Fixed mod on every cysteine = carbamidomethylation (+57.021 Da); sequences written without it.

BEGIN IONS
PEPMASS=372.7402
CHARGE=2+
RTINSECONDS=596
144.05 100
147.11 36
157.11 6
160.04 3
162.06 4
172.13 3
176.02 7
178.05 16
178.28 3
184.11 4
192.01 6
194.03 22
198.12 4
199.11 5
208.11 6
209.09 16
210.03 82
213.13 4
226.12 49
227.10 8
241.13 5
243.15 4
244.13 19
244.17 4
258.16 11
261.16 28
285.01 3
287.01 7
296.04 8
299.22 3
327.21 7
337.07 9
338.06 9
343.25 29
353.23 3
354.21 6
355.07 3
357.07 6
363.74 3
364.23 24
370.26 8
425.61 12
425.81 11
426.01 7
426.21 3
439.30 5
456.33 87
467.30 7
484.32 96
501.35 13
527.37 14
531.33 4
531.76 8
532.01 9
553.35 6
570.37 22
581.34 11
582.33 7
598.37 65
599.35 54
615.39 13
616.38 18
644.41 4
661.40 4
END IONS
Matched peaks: none
Peptide: unidentified
Observed mass: 743.466 Da

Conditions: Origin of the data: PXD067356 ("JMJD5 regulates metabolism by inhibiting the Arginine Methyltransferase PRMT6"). Organisms in this study: Homo sapiens and Mus musculus. Sample details: genotype: JMJD5 catalytically dead mutant. The sample was digested using trypsin. Acquired on Orbitrap Fusion Lumos with HCD.